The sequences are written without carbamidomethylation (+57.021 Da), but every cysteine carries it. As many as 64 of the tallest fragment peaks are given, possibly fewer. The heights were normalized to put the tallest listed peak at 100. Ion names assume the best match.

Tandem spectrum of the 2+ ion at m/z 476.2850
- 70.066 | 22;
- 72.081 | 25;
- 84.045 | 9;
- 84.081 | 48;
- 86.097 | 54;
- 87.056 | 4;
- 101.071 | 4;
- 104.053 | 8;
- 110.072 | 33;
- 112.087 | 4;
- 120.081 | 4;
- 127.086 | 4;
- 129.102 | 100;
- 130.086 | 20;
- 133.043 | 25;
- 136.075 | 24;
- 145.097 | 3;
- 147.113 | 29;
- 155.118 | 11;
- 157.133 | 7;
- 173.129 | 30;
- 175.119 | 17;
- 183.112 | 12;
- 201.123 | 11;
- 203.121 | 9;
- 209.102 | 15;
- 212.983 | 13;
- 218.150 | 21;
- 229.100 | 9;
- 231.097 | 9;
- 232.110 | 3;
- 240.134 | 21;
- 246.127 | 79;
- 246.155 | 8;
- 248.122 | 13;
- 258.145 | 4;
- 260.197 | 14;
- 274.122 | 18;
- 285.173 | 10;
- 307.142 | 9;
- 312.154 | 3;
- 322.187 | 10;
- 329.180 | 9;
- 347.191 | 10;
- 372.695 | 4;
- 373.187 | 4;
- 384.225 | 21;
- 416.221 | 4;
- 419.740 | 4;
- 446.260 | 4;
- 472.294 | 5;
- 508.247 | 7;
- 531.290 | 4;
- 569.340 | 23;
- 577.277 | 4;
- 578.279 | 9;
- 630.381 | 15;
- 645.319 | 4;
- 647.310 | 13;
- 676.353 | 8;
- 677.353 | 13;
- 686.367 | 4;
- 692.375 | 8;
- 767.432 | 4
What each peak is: 147.113 y1 | 260.197 y2 | 446.260 y4 | 630.381 y6 | 384.225 y7++ | 419.740 y8++ | 322.187 b3 | 692.375 b7 | 129.102 y1-H2O | 130.086 y1-NH3 | 157.133 a2 | 84.045 imm. E-H2O | 84.081 imm. K-NH3 | 86.097 imm. L/I | 110.072 imm. H
Rank 1: LAHAIGEIK
ID confidence: high
Competing matches: -
Chemical formula: C43H74N12O12; Calculated mass: 950.5549 Da; Mass error: +0.6 ppm; Explained intensity: 39%; Taxon: Dreissena polymorpha

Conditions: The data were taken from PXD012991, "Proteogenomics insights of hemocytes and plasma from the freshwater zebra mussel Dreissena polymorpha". Sample species: Dreissena polymorpha. The proteins had been digested by trypsin. Acquisition instrument: Q Exactive.